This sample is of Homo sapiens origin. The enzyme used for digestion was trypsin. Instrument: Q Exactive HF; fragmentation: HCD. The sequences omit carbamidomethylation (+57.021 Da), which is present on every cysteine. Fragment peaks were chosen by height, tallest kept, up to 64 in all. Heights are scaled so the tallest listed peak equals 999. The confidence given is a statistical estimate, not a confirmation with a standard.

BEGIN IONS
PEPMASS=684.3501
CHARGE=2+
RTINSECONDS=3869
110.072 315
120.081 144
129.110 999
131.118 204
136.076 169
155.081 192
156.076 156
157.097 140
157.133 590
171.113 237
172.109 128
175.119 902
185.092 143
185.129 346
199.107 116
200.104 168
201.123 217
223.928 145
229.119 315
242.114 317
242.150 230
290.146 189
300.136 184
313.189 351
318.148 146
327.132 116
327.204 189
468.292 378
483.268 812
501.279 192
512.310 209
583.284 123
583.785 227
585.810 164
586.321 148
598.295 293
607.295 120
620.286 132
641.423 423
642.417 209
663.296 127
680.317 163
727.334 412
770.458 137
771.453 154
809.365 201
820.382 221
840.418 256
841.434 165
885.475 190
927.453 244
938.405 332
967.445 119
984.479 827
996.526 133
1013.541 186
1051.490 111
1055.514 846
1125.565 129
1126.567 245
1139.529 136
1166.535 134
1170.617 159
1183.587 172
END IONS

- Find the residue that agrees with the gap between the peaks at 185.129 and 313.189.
  Gap: 128.060 | Match: glutamine (Q) | Residue mass: 128.059

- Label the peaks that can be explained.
  175.119 is y1 | 1055.514 is y11 | 984.479 is y10 | 483.268 is y5 | 157.133 is a2 | 727.334 is y7 | 313.189 is b3 | 185.129 is b2 | 598.295 is y6 | 840.418 is y8 | 927.453 is y9 | 242.150 is int. LQ | 583.785 is y12-17(2+) | 201.123 is int. SL | 155.081 is int. GP | 1183.587 is y12 | 200.104 is int. QA | 1166.535 is y12-17 | 172.109 is int. QA-28 | 583.284 is y12-18(2+) | 967.445 is y10-17 | 327.132 is int. DGGP

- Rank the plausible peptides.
  * ALQAGSLEDGGPPR (firm, 99%)

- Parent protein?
  Liprin-alpha-3 (PPFIA3, O75145), residues 732 to 745.

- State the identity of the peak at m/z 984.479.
  The m/z 984.479 peak is y10, meaning the last 10 residues (GSLEDGGPPR), charge 1+.

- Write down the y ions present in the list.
  y1, y5, y6, y7, y8, y9, y10, y11 and y12.